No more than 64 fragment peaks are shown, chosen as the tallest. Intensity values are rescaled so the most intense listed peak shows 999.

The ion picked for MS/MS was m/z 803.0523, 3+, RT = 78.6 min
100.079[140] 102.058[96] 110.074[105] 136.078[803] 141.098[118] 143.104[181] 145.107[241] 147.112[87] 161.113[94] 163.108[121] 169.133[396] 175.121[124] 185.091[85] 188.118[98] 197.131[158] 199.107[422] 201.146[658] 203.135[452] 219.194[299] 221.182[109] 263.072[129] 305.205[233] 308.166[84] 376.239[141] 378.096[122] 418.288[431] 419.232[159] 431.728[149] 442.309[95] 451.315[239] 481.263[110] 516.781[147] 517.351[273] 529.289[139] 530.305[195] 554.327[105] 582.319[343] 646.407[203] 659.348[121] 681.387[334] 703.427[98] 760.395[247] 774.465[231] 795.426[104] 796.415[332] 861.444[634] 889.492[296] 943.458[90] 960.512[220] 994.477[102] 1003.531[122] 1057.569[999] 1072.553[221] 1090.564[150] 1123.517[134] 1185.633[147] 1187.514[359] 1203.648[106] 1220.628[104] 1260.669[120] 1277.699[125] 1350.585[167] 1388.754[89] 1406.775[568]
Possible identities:
  (+304.21)-NYVDM(+15.99)DEYPVTTELQNR | 99%
Modifications: an iTRAQ 8-plex tag on the N-terminus and oxidation on M5
Precursor error: +1.4 ppm
Share of listed intensity explained: 40%
Peak identities:
* 136.078 = immonium Y
* 175.121 = y(1)
* 378.096 = internal DM(+15.99)D
* 529.289 = y(9)++
* 530.305 = y(4)
* 554.327 = a(2)
* 582.319 = b(2)
* 659.348 = y(5)
* 681.387 = b(3)
* 760.395 = y(6)
* 796.415 = b(4)
* 861.444 = y(7)
* 943.458 = b(5)
* 960.512 = y(8)
* 994.477 = b(6)-CH4SO
* 1057.569 = y(9)
* 1123.517 = b(7)-CH4SO
* 1187.514 = b(7)
* 1220.628 = y(10)
* 1350.585 = b(8)

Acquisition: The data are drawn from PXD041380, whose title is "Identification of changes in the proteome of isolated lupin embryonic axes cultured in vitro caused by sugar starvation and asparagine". Species listed for the study: Lupinus albus and Lupinus mutabilis. Recorded for this sample: material: embryonic axes; time: 96 h in vitro culture; medium: Heller medium. The proteins had been digested by trypsin. Instrument | Q Exactive.